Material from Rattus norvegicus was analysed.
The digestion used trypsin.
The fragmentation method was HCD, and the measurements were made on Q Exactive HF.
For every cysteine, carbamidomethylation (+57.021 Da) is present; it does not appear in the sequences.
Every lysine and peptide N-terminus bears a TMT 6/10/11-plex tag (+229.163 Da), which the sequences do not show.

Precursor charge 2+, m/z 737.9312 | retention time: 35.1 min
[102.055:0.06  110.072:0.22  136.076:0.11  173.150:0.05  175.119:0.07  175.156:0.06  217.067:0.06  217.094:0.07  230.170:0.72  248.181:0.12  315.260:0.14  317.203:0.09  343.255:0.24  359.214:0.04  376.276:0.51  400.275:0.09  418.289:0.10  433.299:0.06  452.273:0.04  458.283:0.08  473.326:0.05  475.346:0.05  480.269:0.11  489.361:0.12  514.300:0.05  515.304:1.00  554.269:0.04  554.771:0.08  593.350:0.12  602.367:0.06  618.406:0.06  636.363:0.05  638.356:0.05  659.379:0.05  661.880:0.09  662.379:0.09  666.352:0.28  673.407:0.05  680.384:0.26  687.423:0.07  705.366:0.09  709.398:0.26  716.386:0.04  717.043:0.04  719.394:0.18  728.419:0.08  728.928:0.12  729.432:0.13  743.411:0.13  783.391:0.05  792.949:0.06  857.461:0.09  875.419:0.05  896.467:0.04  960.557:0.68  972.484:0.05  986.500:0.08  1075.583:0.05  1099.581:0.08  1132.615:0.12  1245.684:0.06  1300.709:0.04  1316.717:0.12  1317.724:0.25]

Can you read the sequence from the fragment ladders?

The precursor sits at m/z 737.9312 with charge 2+, so the neutral mass is 1473.848 Da.

The y ions, taken from the C-terminus, build up from water plus a proton (19.018):
y1 376.276: +357.258 = K(+229.16)
y2 489.361: +113.085 = L/I
y3 618.406: +129.045 = E
y? 960.557: +342.151 = a stretch that the mass alone does not identify
y? 1075.583: +115.026 = a mass that would fit D
y? 1132.615: +57.032 = G
Final y -> MH+: 342.24 = L/I with the terminal +229.16

From the N-terminus, the b series, with one proton (1.007) as its origin:
b1 343.255: +342.248 = L/I with the terminal +229.16
b2 400.275: +57.020 = G
b3 515.304: +115.029 = a mass that would fit D
b? 728.419: +213.115 = a gap that fits G + R, or N + V (order open)
b? 857.461: +129.042 = E
b? 986.500: +129.039 = E
b? 1099.581: +113.081 = L/I
Delta (MH+ - H2O - last b): 357.26 = K(+229.16)

These steps get as far as LG[115.029 Da][213.115 Da]EELK, leaving the gaps open. Leu and Ile weigh the same, so both are written L.

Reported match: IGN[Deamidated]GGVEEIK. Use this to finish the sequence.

N[Deamidated] weighs 115.027, for the gap of 115.029.
GGV weighs 213.111, for the gap of 213.115.
Total: 1473.844 Da calculated, 1473.848 Da from the precursor.

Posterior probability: 99%
Fragment ions: 102.055 is imm(E), 230.170 is cleaved tag, 315.260 is a1, 343.255 is b1, 376.276 is y1, 400.275 is b2, 452.273 is y6++, 489.361 is y2, 515.304 is b3, 618.406 is y3, 728.419 is b6, 728.928 is parent-H2O++, 729.432 is y4-H2O, 857.461 is b7, 960.557 is y7, 986.500 is b8, 1075.583 is y8, 1099.581 is b9, 1132.615 is y9